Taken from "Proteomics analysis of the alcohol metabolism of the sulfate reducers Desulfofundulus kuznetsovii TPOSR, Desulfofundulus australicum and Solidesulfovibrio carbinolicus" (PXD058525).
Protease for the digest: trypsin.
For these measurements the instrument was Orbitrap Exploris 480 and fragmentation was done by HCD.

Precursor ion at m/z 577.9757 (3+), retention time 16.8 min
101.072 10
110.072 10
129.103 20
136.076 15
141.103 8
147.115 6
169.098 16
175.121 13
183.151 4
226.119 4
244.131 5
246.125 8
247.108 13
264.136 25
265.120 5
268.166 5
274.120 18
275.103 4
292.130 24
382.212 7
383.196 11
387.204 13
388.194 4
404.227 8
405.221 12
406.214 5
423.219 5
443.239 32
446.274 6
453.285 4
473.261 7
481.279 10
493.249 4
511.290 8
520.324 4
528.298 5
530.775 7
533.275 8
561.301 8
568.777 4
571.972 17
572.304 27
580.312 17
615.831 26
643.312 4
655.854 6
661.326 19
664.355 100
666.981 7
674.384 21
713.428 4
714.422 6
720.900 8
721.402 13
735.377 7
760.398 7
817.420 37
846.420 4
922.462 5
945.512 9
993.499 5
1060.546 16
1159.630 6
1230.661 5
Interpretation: QYIPAVDKGVQESAAR
Certainty: 0.99
PTMs: none
Molecular formula: C75H122N22O25
Precursor error: +5.8 ppm
Explained intensity: 76%
Bonds covered: 12 of 15
Protein match: Elongation factor G (C3Y92_19550, A0A4P6HPS9)
Residues: 530-545
Observed mass: 1730.905 Da
Annotation: 664.36 y13 2+; 817.42 y8; 443.24 y13 3+; 572.30 precursor-NH3 3+; 615.83 y12 2+; 264.14 a2; 292.13 b2; 661.33 y6; 274.12 b2-H2O; 580.31 y11 2+; 571.97 precursor-H2O 3+; 1060.55 y10; 169.10 int PA; 136.08 immonium Y; 387.20 b3-H2O; 721.40 y14 2+ 13C; 175.12 y1; 405.22 b3; 383.20 int PAVD; 101.07 a1; 945.51 y9; 404.23 y4; 511.29 int PAVDK; 533.28 y5; 720.90 y14 2+; 141.10 int PA-CO; 760.40 y7; 473.26 y9 2+; 735.38 b14-NH3 2+; 530.78 y10 2+; 655.85 b12-H2O 2+; 1159.63 y11; 268.17 int PAV; 244.13 int DK; 1230.66 y12; 388.19 b3-NH3; 643.31 y6-H2O; 275.10 b2-NH3